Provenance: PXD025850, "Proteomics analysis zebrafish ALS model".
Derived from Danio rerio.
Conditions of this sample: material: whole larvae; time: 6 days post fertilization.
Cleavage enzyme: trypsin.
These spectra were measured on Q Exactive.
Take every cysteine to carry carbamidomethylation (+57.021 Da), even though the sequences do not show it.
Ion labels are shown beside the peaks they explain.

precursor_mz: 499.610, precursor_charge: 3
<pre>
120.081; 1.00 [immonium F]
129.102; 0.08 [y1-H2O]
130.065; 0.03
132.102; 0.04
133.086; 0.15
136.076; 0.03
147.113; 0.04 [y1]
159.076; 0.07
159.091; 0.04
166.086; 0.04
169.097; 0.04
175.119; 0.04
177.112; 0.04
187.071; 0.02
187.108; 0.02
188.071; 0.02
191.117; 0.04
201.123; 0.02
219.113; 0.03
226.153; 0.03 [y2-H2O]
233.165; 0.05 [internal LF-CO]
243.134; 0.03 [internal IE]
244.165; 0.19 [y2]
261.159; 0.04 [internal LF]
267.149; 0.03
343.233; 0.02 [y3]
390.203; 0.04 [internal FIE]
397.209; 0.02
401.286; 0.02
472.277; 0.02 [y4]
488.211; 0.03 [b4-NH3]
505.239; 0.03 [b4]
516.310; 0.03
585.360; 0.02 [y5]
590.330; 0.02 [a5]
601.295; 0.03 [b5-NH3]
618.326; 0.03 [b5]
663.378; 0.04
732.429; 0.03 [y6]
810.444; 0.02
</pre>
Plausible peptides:
* KFDNLFFIEVPK (0.99)
Modified residues: none | Formula: C74H109N15O18 | Calculated monoisotopic mass: 1495.8075 Da | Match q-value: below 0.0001 | Protein: Titin isoform X1 (ttn.2, A0AC58GHF7) | Protein positions: 7673-7684 | Protein's organism: Danio rerio | Measured neutral mass: 1495.808 Da | Order taken from the database: K1-N4